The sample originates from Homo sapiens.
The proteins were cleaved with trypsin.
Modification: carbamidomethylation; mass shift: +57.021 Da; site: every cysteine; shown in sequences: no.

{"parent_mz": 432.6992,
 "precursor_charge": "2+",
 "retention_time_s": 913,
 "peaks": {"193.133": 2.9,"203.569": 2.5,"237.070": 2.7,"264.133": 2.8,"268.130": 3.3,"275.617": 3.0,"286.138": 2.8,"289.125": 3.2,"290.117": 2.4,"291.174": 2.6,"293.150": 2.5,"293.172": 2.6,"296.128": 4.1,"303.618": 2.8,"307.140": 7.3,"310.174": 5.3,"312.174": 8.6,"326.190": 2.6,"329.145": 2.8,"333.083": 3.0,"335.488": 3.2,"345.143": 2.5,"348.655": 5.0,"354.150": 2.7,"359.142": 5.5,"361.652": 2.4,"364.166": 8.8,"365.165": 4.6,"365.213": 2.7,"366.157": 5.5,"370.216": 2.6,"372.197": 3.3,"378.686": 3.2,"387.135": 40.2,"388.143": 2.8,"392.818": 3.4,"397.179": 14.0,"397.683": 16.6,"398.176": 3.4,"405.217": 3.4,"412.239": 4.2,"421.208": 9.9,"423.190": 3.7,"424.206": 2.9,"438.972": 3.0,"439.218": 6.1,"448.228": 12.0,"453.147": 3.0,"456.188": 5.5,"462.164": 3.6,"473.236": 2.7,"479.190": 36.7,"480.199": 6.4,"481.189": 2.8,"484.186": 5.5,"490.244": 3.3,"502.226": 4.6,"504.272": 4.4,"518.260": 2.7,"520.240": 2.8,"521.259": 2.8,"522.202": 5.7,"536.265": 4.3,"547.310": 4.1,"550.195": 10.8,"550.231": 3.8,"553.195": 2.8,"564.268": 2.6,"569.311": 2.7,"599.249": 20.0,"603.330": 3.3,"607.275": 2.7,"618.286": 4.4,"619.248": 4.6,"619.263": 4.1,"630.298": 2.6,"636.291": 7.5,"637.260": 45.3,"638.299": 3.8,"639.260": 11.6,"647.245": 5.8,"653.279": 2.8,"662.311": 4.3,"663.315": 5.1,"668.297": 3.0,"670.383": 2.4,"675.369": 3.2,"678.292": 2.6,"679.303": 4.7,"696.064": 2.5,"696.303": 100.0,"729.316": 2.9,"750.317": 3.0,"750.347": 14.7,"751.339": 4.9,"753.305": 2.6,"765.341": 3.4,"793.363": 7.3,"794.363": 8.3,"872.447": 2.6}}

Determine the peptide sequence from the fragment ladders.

The 2+ precursor ion, m/z 432.6992, has neutral mass 863.384 Da.

The y ladder begins at 19.018 (water plus a proton) and is read from the C-terminus:
y2 310.174: +291.156 = a mass that would fit K + Y
y3 439.218: +129.044 = E
y4 599.249: +160.031 = C(+57.02)
y5 696.303: +97.054 = P
y6 793.363: +97.060 = P
Gap from the last y ion to MH+: 71.03 = A

These singly charged ions give only part of the sequence: APPCE<291.156>.

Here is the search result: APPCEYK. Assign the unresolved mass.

YK accounts for the 291.156 gap (calc. 291.158).
The whole peptide comes to 863.385 Da, against 863.384 measured.

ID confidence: 99%
Explained peaks:
| m/z | ion |
|---|---|
| 293.150 | y2-NH3 |
| 310.174 | y2 |
| 348.655 | y5^2 |
| 387.135 | int(PCE) |
| 397.179 | y6^2 |
| 421.208 | y3-H2O |
| 439.218 | y3 |
| 453.147 | int(CEY) |
| 484.186 | int(PPCE) |
| 550.195 | int(PCEY) |
| 599.249 | y4 |
| 647.245 | int(PPCEY) |
| 678.292 | y5-H2O |
| 696.303 | y5 |
| 793.363 | y6 |